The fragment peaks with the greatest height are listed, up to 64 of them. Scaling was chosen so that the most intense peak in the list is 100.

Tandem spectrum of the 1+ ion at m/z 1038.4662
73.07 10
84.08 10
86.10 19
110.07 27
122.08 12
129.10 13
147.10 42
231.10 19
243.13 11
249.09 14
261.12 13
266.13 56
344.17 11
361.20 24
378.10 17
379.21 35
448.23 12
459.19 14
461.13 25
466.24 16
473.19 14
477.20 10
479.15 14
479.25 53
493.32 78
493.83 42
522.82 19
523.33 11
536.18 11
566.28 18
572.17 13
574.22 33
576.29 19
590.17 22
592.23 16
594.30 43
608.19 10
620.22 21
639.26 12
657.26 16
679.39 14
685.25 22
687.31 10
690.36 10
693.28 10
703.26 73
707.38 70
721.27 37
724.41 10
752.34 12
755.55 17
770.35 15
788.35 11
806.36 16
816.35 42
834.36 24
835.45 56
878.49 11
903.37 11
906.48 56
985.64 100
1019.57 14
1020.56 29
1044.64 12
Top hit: LEDDM[Oxidation]TISV
ID confidence: high, 99%
Mods: oxidation on M5
Chemical formula: C42H71N9O19S
Monoisotopic mass: 1037.4587 Da
Error: +0.2 ppm
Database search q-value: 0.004
Protein's organism: Homo sapiens
Residues the ladder does not order: L1-E2, S8-V9
Fragment ions: 86.10 is imm. L/I, 243.13 is b2, 473.19 is b4, 566.28 is y5, 592.23 is a5, 620.22 is b5, 693.28 is a6, 703.26 is b6-H2O, 721.27 is b6, 770.35 is b7-CH4SO, 806.36 is a7, 816.35 is b7-H2O, 834.36 is b7, 903.37 is b8-H2O

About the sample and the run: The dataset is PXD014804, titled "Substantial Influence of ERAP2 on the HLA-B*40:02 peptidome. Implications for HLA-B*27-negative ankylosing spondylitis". The biological source of the sample is Homo sapiens. Sample details: strain: HMy2.C1R transfected with HLA-B*40:02; material: B lymphoblastoid cells; extract: HLA class I-bound peptides (W6/32 immunoaffinity, acid elution). These peptides were analyzed without prior protease digestion. Instrument: Q Exactive, HCD.